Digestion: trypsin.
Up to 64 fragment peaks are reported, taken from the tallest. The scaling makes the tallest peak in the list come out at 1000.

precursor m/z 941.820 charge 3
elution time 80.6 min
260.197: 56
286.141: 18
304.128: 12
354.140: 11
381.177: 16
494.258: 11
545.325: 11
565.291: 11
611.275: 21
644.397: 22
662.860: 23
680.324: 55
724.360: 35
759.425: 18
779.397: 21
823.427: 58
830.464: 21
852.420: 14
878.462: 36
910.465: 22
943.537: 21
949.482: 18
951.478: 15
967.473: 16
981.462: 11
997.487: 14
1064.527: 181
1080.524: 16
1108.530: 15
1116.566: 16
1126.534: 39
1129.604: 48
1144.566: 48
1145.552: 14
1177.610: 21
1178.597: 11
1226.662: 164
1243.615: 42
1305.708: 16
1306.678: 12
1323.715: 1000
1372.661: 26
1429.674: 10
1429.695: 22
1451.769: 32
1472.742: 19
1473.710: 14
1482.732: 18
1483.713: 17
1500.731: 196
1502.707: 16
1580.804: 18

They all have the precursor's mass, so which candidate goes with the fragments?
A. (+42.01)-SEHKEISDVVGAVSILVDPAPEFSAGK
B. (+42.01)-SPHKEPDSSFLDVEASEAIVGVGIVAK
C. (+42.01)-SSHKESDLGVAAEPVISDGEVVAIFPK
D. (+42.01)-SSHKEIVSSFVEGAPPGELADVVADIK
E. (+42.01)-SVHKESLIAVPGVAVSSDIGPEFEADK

D. Per candidate, the matched b and y ions number 0 for A, 0 for B, 2 for C, 22 for D and 1 for E.

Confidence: 99%
Assignments:
y2: 260.197
internal-VEG: 286.141
b3: 354.140
internal-PPGE: 381.177
internal-PPGEL: 494.258
y5: 545.325
b5: 611.275
y6: 644.397
b6: 724.360
y7: 759.425
b7: 823.427
y8: 830.464
b8: 910.465
y9: 943.537
b9: 997.487
a10: 1116.566
b10-H2O: 1126.534
y11: 1129.604
b10: 1144.566
y12: 1226.662
b11: 1243.615
y13-H2O: 1305.708
y13-NH3: 1306.678
y13: 1323.715
b12: 1372.661
b13: 1429.695
y15: 1451.769
a14: 1472.742
b14-H2O: 1482.732
b14-NH3: 1483.713
b14: 1500.731
y16: 1580.804